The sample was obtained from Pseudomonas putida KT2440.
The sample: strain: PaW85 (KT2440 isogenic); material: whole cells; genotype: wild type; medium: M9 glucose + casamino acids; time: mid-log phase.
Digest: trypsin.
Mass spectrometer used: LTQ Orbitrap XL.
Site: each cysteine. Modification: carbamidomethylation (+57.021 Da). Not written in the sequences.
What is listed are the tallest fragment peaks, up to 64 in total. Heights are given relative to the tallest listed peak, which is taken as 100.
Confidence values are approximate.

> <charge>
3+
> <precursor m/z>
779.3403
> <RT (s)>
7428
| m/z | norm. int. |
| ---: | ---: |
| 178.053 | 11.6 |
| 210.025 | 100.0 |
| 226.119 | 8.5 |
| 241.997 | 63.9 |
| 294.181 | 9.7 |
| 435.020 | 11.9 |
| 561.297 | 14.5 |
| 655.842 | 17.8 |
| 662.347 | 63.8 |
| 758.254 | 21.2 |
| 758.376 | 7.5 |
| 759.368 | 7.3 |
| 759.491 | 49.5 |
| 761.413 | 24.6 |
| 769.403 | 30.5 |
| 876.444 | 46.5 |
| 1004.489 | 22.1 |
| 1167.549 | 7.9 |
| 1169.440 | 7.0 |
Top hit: GEPGNMQDDPQYQDVTADVTR [90%]
Chemical formula: C95H146N28O39S | Matched intensity: 35% | Bonds covered: 6 of 20 | From protein: Dihydropteroate synthase (folP, Q88DV2) | Species: Pseudomonas putida | Measured neutral mass: 2334.999 Da | Order not shown by the fragments: G1-Q11, A17-R21
Explained peaks: y5 (561.297), y6 (662.347), y7 (761.413), y8 (876.444), y9 (1004.489), y10 (1167.549), b11 (1169.440)